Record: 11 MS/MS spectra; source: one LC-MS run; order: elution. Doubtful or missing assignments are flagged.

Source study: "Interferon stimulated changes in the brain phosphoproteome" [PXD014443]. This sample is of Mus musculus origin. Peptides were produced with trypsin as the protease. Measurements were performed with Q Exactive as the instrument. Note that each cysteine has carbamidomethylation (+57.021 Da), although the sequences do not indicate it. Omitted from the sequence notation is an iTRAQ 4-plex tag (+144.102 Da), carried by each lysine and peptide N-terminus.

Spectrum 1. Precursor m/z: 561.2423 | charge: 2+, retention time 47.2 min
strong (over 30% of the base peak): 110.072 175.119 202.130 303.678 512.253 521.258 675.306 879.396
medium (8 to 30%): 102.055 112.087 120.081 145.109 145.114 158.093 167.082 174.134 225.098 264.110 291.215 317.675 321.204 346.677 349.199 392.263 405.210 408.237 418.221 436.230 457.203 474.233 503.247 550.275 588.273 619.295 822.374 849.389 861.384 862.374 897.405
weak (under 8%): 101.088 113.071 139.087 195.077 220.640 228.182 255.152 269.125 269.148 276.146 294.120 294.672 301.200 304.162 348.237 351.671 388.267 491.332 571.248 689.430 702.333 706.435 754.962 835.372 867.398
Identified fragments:
mz,ion
175.119,y1
512.253,precursor-H3PO4²⁺
675.306,y6-H3PO4
202.130,b1
112.087,R-NH3 immonium
822.374,y7-H3PO4
158.093,y1-NH3
145.109,whole tag
550.275,b4
174.134,a1
321.204,a2
120.081,F immonium
405.210,y3
349.199,b2
418.221,b3-H2O
436.230,b3
102.055,E immonium
619.295,b5-H3PO4
588.273,y5-H3PO4
474.233,y4-H3PO4
849.389,b7-H3PO4
408.237,a3
304.162,y2
Shortlist: {"GFSNS[Phospho]TER": "95%"}
Theoretical neutral mass: 1120.4672 Da | Cleavages seen: 7 of 7

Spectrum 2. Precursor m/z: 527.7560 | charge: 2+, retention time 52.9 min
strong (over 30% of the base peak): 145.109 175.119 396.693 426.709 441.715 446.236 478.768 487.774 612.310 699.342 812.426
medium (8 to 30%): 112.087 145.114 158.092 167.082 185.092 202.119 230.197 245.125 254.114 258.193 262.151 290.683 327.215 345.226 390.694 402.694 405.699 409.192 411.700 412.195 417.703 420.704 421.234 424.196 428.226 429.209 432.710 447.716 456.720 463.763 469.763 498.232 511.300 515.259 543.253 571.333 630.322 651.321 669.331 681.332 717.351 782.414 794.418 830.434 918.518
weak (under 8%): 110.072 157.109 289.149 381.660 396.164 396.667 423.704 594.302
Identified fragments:
mz,ion
446.236,y4
612.310,y6-H3PO4
478.768,precursor-H3PO4²⁺
145.109,whole tag
175.119,y1
699.342,y7-H3PO4
258.193,b1
112.087,R-NH3 immonium
511.300,b4-H3PO4
230.197,a1
345.226,b2
429.209,y4-NH3
158.092,y1-NH3
428.226,y4-H2O
515.259,y5-H3PO4
327.215,b2-H2O
262.151,y2
782.414,b7-H3PO4
245.125,y2-NH3
157.109,y1-H2O
Shortlist: {"LSPS[Phospho]PSSR": "98%"}
Theoretical neutral mass: 1053.4978 Da | Cleavages seen: 5 of 7 | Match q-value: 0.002

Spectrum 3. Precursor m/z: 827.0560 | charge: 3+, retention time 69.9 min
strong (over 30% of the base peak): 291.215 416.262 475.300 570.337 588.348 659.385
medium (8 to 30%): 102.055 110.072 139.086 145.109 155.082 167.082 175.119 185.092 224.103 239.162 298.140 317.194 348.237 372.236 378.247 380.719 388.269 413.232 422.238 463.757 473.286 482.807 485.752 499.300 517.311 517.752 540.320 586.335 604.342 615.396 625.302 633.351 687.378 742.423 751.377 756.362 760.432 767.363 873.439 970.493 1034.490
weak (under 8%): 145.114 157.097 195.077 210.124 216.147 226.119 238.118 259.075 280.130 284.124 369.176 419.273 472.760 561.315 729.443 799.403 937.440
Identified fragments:
mz,ion
475.300,y3
659.385,b6
588.348,b5
291.215,y1
570.337,b5-H2O
416.262,b3
499.300,b4-H2O
185.092,internal SP
167.082,internal SP-H2O
145.109,whole tag
378.247,y2
586.335,y4-H2O
517.752,y8²⁺
388.269,a3
517.311,b4
742.423,b7-H2O
970.493,y8-CH4SO
751.377,y5
1034.490,y8
760.432,b7
102.055,E immonium
687.378,y5-CH4SO
317.194,b2
155.082,internal PG
873.439,y7-CH4SO
485.752,y8-CH4SO²⁺
604.342,y4
284.124,internal PGE
216.147,b1
937.440,y7
157.097,internal SP-CO
Shortlist: {"ATVTAATT[Phospho]TTGSASPGEM[Oxidation]EPSK": "70%", "ATVTAATTT[Phospho]TGSASPGEM[Oxidation]EPSK": "15%", "ATVTAATTTTGSAS[Phospho]PGEM[Oxidation]EPSK": "5%"}
Too few site-determining ions to place the modification firmly.

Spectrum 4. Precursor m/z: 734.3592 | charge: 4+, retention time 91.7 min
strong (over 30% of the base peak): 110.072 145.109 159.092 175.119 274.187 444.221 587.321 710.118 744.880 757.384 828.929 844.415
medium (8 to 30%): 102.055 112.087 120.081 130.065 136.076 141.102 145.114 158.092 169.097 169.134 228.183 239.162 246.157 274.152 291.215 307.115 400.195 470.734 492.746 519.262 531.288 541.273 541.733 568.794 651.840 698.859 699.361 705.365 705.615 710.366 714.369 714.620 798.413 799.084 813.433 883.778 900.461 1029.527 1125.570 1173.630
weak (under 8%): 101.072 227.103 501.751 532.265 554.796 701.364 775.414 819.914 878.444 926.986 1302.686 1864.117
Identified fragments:
mz,ion
274.187,y2
828.929,y13²⁺
587.321,y9²⁺
159.092,W immonium
175.119,y1
844.415,y7
444.221,b3-H3PO4
757.384,y6
145.109,whole tag
744.880,y11²⁺
102.055,E immonium
541.733,b8²⁺
541.273,b4-H3PO4
1173.630,y9
274.152,b1
169.097,internal PA
531.288,y4
651.840,y10²⁺
492.746,b8-H3PO4²⁺
798.413,y20³⁺
246.157,a1
158.092,y1-NH3
112.087,R-NH3 immonium
141.102,internal PA-CO
813.433,internal PAWEGK
926.986,y15²⁺
101.072,Q immonium
1302.686,y10
819.914,y13-H2O²⁺
227.103,internal EP
Shortlist: {"ETS[Phospho]PTRGEPVPAWEGKSPEQEVR": "75%", "ET[Phospho]SPTRGEPVPAWEGKSPEQEVR": "20%"}
Too few site-determining ions to place the modification firmly.

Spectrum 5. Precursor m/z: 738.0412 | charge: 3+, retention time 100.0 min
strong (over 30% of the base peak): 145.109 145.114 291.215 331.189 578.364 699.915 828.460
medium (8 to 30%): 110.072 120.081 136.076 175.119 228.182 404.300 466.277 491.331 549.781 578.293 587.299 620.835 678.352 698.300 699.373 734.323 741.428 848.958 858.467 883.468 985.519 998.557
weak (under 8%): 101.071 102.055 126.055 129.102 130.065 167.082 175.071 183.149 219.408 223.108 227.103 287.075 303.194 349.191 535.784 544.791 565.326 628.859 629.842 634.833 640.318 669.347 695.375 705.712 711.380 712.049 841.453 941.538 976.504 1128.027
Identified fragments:
mz,ion
291.215,y1
145.109,whole tag
699.915,y10²⁺
828.460,y6
578.364,y4
331.189,b1
491.331,y3
404.300,y2
741.428,y5
848.958,y13-H3PO4²⁺
998.557,y8
136.076,Y immonium
587.299,b8-H3PO4²⁺
101.071,Q immonium
941.538,y7
175.071,internal SS
303.194,a1
Shortlist: {"WSS[Phospho]NDKQGLSYSSLK": "55%", "WS[Phospho]SNDKQGLSYSSLK": "45%"}
Too few site-determining ions to place the modification firmly.

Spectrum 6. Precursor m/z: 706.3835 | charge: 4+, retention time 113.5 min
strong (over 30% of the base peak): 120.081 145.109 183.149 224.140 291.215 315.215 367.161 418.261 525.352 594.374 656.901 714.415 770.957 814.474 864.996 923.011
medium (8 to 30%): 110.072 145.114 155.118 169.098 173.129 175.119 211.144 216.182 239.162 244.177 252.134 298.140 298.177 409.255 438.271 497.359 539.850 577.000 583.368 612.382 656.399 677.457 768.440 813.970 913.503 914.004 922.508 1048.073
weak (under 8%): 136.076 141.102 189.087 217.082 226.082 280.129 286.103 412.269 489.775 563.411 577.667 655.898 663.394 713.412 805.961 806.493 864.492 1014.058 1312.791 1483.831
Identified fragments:
mz,ion
656.901,y7²⁺
525.352,b4
315.215,b2
594.374,b5-H2O
864.996,y11²⁺
714.415,y8²⁺
814.474,y10²⁺
770.957,y9²⁺
145.109,whole tag
120.081,F immonium
291.215,y1
923.011,y12²⁺ isotope
183.149,internal PL-CO
583.368,y6²⁺
612.382,b5
922.508,y12²⁺
677.457,y3
768.440,b7-H3PO4
914.004,y12-NH3²⁺
211.144,internal PL
497.359,a4
913.503,y12-H2O²⁺
438.271,y7³⁺
539.850,y5²⁺
216.182,a1
244.177,b1
577.000,y11³⁺
298.177,internal PLS
169.098,internal AP
412.269,b3
806.493,y4
189.087,internal TS
217.082,internal DT
563.411,y2
805.961,y10-NH3²⁺
141.102,internal AP-CO
1312.791,y7
Shortlist: {"VAPLSSS[Phospho]LDTSLDFSKENKK": "55%", "VAPLSS[Phospho]SLDTSLDFSKENKK": "40%"}
Too few site-determining ions to place the modification firmly.

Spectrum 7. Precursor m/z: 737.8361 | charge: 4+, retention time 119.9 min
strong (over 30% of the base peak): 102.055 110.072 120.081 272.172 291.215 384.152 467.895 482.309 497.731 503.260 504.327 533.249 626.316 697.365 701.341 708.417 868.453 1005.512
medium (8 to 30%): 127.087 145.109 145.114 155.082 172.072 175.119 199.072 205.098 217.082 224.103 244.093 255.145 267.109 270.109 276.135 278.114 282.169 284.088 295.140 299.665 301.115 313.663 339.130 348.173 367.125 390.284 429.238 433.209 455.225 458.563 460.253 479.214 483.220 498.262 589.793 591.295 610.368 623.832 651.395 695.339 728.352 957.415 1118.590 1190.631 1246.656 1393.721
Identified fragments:
mz,ion
110.072,H immonium
868.453,y7
1005.512,y8
120.081,F immonium
482.309,y4
102.055,E immonium
503.260,y8²⁺
697.365,y12²⁺
626.316,b4-H3PO4
272.172,y2
276.135,internal FGA
610.368,y5
205.098,internal FG
255.145,y2-NH3
1246.656,y11
145.109,whole tag
313.663,b4-H3PO4²⁺
282.169,b1
217.082,internal SE
244.093,internal NE
267.109,internal HE
175.119,y1
1393.721,y12
429.238,b2
623.832,y11²⁺
199.072,internal SE-H2O
957.415,b7-H3PO4
479.214,b7-H3PO4²⁺
301.115,internal GNE
1118.590,y9
433.209,internal EVFG
172.072,internal GN
Shortlist: {"HFS[Phospho]QSEDTGNEVFGALHEEQPLPR": "90%", "HFSQS[Phospho]EDTGNEVFGALHEEQPLPR": "10%"}
Too few site-determining ions to place the modification firmly.
Theoretical neutral mass: 2947.3260 Da | Cleavages seen: 11 of 23 | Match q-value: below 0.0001

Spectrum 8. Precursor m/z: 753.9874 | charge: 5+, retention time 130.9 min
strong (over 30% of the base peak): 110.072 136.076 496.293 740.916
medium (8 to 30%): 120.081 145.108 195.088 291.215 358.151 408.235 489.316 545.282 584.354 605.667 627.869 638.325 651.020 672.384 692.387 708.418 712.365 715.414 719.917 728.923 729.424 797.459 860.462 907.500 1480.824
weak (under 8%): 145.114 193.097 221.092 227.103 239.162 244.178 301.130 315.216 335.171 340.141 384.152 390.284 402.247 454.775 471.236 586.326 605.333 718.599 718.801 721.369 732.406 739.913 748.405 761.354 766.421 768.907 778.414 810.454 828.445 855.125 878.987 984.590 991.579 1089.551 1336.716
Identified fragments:
mz,ion
740.916,y12²⁺
110.072,H immonium
136.076,Y immonium
907.500,y15²⁺
584.354,b5-H3PO4
797.459,y13²⁺
489.316,y3
291.215,y1
1480.824,y12
195.088,internal HG
545.282,b9-H3PO4²⁺
627.869,y10²⁺
358.151,internal YHG
715.414,y5
651.020,y16³⁺
605.667,y15³⁺ isotope
145.108,whole tag
860.462,y22³⁺
692.387,y11²⁺
221.092,internal GY
761.354,b13-H2O²⁺
878.987,y14²⁺
732.406,y12-NH3²⁺
471.236,internal LYHG
1089.551,b9-H3PO4
301.130,internal YH
454.775,b8-H3PO4²⁺
244.178,b1
193.097,internal GY-CO
605.333,y15³⁺
586.326,y14³⁺
721.369,b13-H3PO4²⁺
315.216,b2
227.103,internal PE
984.590,y7
402.247,b3
Shortlist: {"VASLS[Phospho]PART[Phospho]PPASLYHGYLPENGVLRPEPTK": "95%"}
Theoretical neutral mass: 3764.8936 Da | Cleavages seen: 15 of 30 | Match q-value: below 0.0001

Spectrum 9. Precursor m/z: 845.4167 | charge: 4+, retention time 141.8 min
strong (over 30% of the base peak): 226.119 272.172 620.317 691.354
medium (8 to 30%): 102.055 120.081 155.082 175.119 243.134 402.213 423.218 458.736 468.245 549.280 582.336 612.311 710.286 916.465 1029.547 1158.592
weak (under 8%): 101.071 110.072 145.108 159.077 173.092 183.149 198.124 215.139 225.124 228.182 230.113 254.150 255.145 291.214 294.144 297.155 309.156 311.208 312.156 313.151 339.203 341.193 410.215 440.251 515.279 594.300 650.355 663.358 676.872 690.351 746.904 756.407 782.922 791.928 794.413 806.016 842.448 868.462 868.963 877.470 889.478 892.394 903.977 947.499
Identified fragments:
mz,ion
691.354,b6
272.172,y2
620.317,b5
226.119,internal APG
916.465,b9
468.245,internal PGALE
549.280,b4
155.082,internal PG
175.119,y1
243.134,internal LE
612.311,y6-H3PO4
1158.592,b11
402.213,b3
1029.547,b10
102.055,E immonium
120.081,F immonium
710.286,y6
339.203,internal PGAL
663.358,a6
215.139,internal LE-CO
230.113,internal SAA
173.092,internal AT
225.124,internal LE-H2O
145.108,whole tag
101.071,Q immonium
159.077,internal SA
341.193,y3-H3PO4
892.394,y8-H3PO4
255.145,y2-NH3
297.155,internal AAPG
Shortlist: {"AGEFAAPGALELSAATASASQAKLS[Phospho]PSSS[Phospho]PR": "80%"}

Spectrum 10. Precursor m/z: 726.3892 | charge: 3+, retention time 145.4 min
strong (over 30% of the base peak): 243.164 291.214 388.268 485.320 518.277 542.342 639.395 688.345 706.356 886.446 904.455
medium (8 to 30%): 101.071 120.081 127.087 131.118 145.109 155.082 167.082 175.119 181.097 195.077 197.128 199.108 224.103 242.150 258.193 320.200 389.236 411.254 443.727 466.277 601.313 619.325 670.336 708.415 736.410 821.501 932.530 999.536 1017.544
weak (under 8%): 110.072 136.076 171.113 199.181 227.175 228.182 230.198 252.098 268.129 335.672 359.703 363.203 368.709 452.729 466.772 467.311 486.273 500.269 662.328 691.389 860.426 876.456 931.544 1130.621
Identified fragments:
mz,ion
485.320,y3
388.268,y2
542.342,y4
291.214,y1
243.164,y3²⁺
706.356,b5
886.446,b7-H2O
639.395,y5
688.345,b5-H2O
518.277,b3
904.455,b7
619.325,b4
736.410,y12²⁺
145.109,whole tag
181.097,internal PT-H2O
601.313,b4-H2O
101.071,Q immonium
821.501,y7-H3PO4
155.082,internal PG
258.193,b1
411.254,y7-H3PO4²⁺
242.150,internal LQ
708.415,y6-H3PO4
999.536,b8-H2O
1017.544,b8
389.236,b2
320.200,y5²⁺
127.087,internal PG-CO
199.108,internal PT
230.198,a1
500.269,b3-H2O
171.113,internal PT-CO
1130.621,b9
467.311,y3-H2O
227.175,internal LL
876.456,a7
199.181,internal LL-CO
Shortlist: {"IMETSPTLLQIS[Phospho]PGPPK": "99%"}
Theoretical neutral mass: 2176.1458 Da | Cleavages seen: 13 of 16 | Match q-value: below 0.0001

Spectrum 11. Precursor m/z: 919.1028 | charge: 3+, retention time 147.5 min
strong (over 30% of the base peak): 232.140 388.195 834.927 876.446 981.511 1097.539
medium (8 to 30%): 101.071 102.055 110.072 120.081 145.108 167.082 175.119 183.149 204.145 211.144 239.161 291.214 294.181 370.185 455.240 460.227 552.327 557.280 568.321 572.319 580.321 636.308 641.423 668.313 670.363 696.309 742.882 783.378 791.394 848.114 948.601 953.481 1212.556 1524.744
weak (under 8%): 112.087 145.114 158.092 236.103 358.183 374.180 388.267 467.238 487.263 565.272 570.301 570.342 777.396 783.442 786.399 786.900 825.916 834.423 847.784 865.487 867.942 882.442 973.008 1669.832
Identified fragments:
mz,ion
388.195,b3-H3PO4
834.927,y15²⁺
232.140,b1
876.446,y16-H3PO4²⁺
1097.539,y11
981.511,y18-H3PO4²⁺
183.149,internal PI-CO
120.081,F immonium
668.313,a5
145.108,whole tag
783.378,y7
1212.556,y12
175.119,y1
742.882,y13²⁺
211.144,internal PI
953.481,y9
572.319,internal PSKD
696.309,b5
204.145,a1
636.308,y6
102.055,E immonium
565.272,y5
882.442,y8
777.396,y14-H2O²⁺
112.087,R-NH3 immonium
158.092,y1-NH3
786.900,y14²⁺ isotope
825.916,y15-H2O²⁺
786.399,y14²⁺
Shortlist: {"SSS[Phospho]PIPLT[Phospho]PSKDGSAVFAGFEGR": "75%", "SS[Phospho]SPIPLT[Phospho]PSKDGSAVFAGFEGR": "15%"}
Too few site-determining ions to place the modification firmly.